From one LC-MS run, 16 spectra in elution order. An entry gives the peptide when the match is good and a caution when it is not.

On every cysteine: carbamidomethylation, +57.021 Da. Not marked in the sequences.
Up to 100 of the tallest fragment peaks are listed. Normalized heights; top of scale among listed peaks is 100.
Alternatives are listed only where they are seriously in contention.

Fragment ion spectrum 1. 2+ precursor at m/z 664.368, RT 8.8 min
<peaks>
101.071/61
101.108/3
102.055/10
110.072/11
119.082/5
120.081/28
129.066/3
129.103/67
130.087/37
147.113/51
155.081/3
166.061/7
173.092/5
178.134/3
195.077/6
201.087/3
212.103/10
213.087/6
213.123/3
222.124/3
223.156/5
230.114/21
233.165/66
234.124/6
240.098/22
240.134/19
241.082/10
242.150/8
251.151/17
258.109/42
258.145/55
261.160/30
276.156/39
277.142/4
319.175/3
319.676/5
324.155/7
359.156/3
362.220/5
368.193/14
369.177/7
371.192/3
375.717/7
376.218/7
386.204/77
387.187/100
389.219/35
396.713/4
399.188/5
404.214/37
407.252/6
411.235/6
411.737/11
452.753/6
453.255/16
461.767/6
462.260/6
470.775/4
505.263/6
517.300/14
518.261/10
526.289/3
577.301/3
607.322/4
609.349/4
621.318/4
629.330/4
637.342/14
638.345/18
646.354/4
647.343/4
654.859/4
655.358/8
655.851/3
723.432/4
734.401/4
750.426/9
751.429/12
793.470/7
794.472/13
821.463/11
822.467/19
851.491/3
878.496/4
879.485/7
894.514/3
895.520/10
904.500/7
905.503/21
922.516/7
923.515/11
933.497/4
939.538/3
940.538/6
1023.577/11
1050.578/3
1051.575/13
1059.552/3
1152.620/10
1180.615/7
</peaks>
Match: unassigned

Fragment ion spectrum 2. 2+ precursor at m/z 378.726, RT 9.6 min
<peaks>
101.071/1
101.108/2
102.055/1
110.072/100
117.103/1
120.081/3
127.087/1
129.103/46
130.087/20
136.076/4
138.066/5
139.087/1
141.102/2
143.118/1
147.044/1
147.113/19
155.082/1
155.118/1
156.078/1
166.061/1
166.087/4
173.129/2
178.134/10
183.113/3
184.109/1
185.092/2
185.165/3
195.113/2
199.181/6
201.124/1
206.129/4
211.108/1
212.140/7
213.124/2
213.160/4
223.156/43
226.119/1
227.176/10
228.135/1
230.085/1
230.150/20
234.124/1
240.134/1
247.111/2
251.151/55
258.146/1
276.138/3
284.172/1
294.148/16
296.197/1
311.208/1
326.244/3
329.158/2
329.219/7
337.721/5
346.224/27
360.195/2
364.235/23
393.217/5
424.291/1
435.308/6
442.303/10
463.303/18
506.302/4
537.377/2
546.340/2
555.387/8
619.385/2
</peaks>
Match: no peptide assigned

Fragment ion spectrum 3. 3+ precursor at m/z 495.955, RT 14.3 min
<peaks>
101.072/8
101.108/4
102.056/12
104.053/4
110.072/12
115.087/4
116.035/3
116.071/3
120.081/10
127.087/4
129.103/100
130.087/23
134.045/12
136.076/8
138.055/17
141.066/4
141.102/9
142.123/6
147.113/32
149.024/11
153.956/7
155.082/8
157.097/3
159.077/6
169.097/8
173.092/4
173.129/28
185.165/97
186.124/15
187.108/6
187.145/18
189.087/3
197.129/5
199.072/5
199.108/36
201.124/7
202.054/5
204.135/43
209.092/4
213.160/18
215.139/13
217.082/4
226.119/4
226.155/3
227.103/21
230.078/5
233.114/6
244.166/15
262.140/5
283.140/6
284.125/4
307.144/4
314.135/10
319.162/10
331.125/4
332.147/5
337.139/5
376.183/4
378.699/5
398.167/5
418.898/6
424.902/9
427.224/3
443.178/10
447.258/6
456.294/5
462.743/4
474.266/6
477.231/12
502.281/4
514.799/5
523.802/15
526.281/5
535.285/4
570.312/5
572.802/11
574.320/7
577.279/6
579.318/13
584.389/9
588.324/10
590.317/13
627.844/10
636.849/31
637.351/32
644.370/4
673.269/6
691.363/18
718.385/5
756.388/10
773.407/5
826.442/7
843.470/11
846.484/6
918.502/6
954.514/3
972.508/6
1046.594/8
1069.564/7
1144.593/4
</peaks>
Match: none found

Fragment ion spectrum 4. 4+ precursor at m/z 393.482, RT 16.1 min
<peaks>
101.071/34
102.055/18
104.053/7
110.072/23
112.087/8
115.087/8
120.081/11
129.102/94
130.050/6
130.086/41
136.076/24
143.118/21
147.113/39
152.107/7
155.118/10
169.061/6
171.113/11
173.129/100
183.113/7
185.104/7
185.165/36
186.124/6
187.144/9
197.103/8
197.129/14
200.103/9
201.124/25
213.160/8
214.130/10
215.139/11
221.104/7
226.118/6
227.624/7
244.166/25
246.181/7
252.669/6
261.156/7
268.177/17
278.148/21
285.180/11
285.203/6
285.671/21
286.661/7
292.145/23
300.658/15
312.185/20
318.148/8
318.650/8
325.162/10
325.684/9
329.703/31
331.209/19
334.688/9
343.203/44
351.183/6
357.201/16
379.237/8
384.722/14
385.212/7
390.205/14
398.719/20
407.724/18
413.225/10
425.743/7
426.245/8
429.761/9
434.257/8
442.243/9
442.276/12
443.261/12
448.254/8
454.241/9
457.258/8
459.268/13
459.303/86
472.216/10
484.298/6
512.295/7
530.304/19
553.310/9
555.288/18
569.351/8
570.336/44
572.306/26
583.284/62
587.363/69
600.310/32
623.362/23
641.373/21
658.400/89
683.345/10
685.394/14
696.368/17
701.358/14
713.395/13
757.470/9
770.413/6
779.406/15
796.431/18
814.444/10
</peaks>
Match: no confident match

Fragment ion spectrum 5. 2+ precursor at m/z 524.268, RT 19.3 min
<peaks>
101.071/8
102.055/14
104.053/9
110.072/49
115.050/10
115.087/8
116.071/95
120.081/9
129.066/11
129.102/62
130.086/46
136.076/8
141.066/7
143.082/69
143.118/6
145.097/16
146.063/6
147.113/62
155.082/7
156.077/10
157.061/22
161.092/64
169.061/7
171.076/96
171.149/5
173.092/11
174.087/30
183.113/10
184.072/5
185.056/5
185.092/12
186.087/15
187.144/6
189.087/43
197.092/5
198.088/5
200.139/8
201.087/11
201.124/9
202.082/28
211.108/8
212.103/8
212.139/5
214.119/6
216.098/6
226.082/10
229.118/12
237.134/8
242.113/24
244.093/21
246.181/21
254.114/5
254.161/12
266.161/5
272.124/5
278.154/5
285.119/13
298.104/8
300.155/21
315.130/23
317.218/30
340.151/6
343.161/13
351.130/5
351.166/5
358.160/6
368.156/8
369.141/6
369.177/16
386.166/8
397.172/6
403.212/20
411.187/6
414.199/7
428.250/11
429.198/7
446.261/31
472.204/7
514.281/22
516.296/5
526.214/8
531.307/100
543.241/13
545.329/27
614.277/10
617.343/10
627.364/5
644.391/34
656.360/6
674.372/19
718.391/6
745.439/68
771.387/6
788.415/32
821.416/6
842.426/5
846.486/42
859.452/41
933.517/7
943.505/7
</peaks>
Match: ENALSSEAVK
P(correct): 0.85
Alternative assignments: none of these - 0.15
Mods: none; Chemical formula: C43H74N12O18; Monoisotopic mass: 1046.5244 Da; Stretches of unproven order: E1-N2, L4-S6
Peak identities:
147.113 y1
246.181 y2
317.218 y3
446.261 y4
244.093 b2
315.130 b3
129.102 y1-H2O
130.086 y1-NH3
428.250 y4-H2O
226.082 b2-H2O
298.104 b3-NH3
411.187 b4-NH3
102.055 a1
216.098 a2
Probable second peptide in the scan: NSTTLPRMK, charge 2, m/z 524.29; its peaks: b2 202.082, y2 278.154, y4 531.307, y5 644.391, y6 745.439, y7 846.486, y8 933.517

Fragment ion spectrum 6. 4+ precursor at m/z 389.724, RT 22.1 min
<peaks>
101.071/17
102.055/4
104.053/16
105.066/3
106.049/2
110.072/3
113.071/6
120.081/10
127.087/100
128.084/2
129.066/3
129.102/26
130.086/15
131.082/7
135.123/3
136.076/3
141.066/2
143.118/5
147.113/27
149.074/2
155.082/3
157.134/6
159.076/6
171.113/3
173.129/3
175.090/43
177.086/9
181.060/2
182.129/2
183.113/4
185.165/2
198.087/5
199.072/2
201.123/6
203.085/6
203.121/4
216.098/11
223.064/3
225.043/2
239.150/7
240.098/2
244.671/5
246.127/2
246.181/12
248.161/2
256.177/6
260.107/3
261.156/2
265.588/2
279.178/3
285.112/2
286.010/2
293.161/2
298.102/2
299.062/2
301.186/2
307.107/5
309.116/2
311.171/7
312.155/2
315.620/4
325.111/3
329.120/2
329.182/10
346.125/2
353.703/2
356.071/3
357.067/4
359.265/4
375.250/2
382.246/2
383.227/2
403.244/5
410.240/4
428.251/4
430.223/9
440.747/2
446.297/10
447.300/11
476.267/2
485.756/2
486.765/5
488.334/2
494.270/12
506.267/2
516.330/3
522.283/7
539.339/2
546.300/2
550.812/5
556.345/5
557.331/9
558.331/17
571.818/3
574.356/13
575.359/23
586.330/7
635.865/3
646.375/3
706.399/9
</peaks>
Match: no confident match

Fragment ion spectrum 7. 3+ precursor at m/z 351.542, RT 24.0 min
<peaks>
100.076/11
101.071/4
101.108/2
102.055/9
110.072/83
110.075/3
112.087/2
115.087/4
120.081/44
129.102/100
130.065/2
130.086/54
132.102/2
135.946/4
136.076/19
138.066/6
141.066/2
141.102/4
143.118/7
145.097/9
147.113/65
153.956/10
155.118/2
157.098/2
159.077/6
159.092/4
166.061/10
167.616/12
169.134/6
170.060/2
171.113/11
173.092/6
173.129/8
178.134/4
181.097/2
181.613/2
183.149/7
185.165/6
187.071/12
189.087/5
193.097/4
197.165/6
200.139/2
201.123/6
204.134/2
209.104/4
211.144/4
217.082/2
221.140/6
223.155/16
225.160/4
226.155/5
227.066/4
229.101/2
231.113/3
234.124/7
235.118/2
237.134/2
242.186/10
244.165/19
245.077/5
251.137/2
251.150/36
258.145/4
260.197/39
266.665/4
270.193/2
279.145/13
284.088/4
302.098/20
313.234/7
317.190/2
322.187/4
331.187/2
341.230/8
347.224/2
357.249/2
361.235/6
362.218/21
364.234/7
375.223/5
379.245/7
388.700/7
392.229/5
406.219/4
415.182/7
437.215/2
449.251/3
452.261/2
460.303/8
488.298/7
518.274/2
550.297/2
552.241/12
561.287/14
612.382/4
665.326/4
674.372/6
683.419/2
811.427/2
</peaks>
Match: KIHLGEDLK
P(correct): 0.80
Alternative assignments: none of these - 0.20
Peak identities:
147.113 y1
260.197 y2
375.223 y3
561.287 y5
674.372 y6
811.427 y7
406.219 y7^2
242.186 b2
379.245 b3
129.102 y1-H2O
130.086 y1-NH3
225.160 b2-NH3
361.235 b3-H2O
362.218 b3-NH3
181.613 b3-NH3^2
266.665 b5-NH3^2
331.187 b6-NH3^2
388.700 b7-NH3^2
101.108 a1
284.088 int(GED-H2O)
302.098 int(GED)
364.234 int(IHL)
415.182 int(LGED)
437.215 int(HLGE)
102.055 immonium E
110.072 immonium H

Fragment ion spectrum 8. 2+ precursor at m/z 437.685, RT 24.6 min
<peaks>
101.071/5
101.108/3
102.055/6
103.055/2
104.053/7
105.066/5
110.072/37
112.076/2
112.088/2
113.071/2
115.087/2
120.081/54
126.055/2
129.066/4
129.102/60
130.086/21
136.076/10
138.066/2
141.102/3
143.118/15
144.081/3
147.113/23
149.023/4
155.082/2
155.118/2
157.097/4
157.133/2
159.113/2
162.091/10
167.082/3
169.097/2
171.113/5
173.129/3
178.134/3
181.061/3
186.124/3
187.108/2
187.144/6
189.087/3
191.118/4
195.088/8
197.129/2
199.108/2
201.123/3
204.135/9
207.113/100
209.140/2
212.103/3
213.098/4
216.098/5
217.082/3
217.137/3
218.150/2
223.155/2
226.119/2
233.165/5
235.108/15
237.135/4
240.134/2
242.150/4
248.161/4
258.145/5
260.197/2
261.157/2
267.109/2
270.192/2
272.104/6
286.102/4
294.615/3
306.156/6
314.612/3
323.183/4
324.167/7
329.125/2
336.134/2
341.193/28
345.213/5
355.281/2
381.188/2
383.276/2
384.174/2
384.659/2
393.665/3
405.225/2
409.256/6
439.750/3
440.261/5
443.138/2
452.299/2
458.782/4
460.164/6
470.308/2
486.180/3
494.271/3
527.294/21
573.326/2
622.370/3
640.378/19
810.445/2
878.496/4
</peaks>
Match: unidentified

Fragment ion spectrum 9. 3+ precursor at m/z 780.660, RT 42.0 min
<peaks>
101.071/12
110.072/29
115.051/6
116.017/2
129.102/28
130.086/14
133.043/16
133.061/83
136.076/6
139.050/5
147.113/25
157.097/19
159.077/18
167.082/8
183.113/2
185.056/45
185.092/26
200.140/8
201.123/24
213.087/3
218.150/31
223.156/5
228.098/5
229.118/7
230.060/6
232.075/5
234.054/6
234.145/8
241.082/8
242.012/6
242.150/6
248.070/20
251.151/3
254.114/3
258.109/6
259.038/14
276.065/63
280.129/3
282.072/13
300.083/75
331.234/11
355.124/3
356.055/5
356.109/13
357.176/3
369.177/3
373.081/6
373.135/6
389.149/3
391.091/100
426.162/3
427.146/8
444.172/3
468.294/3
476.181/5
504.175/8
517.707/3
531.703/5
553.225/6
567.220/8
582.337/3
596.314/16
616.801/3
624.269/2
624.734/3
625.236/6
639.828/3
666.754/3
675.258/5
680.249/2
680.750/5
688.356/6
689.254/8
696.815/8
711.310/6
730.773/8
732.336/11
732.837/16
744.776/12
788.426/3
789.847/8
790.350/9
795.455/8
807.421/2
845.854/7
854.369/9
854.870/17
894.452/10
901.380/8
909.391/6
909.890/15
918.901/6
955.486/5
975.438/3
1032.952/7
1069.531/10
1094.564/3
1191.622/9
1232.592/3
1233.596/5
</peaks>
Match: no confident match

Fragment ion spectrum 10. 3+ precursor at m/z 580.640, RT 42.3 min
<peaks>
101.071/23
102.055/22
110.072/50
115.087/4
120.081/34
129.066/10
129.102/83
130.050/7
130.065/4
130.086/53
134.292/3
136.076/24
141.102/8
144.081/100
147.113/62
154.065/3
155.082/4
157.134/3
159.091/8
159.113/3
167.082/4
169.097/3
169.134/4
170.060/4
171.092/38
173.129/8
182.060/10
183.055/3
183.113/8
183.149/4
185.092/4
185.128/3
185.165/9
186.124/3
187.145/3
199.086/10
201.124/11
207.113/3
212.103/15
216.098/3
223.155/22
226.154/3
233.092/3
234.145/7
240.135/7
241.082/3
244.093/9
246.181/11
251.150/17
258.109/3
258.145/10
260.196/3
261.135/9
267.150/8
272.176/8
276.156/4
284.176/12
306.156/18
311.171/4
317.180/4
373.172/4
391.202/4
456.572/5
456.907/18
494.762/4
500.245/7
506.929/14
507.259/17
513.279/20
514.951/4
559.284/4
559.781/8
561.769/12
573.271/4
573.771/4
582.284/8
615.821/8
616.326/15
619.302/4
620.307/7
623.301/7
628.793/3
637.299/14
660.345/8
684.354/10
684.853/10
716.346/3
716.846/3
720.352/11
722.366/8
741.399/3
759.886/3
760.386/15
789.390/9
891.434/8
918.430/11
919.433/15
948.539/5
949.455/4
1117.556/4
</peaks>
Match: no confident match

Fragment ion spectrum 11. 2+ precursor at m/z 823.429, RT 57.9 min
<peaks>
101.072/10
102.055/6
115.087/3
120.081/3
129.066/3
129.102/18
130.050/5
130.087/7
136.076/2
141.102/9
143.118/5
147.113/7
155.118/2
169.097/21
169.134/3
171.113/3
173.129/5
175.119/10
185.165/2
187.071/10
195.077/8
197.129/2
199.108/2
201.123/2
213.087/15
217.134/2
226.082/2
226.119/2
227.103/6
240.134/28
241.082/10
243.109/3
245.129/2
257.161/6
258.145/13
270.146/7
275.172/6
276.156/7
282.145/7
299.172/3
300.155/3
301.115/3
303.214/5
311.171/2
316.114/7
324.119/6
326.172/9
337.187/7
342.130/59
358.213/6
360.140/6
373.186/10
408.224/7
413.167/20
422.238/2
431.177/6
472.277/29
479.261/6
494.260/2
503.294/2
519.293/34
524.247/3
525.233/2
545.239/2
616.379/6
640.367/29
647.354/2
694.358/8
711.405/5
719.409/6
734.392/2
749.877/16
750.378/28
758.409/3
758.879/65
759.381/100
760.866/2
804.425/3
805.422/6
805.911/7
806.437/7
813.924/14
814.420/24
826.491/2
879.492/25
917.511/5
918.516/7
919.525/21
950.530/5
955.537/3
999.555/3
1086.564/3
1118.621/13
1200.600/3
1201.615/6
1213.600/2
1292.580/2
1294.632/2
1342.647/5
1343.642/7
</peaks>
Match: no peptide assigned

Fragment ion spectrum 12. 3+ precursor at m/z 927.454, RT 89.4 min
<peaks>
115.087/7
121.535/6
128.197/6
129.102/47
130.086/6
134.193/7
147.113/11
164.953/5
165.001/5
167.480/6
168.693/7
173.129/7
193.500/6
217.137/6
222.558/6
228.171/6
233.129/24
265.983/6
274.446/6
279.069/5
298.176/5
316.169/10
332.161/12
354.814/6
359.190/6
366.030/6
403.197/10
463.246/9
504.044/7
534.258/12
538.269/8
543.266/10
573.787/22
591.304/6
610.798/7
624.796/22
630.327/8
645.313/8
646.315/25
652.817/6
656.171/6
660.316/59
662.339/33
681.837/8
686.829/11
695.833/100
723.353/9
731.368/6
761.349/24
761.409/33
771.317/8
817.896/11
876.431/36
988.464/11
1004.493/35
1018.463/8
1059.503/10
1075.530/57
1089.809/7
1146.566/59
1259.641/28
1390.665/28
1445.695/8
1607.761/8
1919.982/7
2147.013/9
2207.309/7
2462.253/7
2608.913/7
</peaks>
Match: no confident match

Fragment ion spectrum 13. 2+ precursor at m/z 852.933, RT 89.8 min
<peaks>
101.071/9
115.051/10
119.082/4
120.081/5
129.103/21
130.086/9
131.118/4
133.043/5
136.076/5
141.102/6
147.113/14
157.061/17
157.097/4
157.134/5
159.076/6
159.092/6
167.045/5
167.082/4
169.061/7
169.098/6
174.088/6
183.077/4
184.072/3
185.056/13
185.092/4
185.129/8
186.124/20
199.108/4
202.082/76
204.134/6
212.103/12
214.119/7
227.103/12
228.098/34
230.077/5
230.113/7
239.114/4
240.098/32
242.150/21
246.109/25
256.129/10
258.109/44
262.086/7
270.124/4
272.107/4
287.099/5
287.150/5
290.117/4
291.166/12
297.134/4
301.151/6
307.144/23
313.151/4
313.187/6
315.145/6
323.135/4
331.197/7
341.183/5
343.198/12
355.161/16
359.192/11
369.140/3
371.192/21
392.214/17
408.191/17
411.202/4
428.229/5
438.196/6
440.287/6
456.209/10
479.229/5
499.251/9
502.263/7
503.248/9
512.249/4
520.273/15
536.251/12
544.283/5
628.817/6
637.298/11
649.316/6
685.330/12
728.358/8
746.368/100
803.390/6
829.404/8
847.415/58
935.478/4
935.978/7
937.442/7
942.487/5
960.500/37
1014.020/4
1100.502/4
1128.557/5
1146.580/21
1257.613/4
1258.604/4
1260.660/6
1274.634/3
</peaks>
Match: unknown

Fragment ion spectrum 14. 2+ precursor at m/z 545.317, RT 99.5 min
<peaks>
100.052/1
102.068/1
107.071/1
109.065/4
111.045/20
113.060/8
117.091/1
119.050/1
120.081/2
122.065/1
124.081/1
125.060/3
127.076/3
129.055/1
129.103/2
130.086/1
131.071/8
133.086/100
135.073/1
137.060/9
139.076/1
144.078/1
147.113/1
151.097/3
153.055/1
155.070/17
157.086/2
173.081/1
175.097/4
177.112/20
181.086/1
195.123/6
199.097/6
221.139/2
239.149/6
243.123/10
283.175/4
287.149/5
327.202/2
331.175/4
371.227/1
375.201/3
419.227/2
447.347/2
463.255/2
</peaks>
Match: unknown

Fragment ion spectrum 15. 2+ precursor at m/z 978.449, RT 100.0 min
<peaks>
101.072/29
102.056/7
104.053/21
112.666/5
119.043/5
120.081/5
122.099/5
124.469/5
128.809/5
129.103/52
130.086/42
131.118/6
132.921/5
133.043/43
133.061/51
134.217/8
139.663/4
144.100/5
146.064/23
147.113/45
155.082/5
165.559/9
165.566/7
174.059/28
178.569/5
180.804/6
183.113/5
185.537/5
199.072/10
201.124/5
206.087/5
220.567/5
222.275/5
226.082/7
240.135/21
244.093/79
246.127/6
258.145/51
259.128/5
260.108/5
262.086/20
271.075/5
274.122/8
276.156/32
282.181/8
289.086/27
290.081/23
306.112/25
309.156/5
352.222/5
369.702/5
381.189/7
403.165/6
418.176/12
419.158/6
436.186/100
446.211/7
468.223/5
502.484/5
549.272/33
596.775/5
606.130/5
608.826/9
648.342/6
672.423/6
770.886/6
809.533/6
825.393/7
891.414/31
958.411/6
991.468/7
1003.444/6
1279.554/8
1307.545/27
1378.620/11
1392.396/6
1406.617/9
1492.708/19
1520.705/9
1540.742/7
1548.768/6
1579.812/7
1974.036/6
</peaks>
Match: unidentified

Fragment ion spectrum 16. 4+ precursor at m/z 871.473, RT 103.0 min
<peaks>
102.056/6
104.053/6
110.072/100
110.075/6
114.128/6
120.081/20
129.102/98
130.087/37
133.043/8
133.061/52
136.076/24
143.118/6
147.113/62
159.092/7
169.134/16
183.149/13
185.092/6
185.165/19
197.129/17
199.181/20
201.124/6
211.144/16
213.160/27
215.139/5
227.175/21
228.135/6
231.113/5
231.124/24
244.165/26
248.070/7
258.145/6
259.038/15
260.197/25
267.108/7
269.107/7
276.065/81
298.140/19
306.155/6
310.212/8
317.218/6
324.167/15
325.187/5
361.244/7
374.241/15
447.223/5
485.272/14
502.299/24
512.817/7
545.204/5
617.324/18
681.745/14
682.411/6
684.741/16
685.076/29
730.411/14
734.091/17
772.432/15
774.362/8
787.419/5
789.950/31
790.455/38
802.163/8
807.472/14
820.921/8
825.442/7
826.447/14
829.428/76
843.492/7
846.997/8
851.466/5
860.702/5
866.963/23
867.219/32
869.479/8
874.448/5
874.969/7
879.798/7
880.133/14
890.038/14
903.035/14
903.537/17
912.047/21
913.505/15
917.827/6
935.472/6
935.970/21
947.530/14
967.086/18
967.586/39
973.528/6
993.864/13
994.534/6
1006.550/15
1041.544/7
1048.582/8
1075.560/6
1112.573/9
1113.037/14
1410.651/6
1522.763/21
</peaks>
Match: unidentified

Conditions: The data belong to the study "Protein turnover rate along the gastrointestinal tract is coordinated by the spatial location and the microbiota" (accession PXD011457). The sample originates from Mus musculus. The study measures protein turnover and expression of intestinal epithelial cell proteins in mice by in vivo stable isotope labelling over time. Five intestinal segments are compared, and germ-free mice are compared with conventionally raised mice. Sample details: fraction: SAX fraction pH 11. The digest was prepared with trypsin. MS2 fragmentation method: HCD.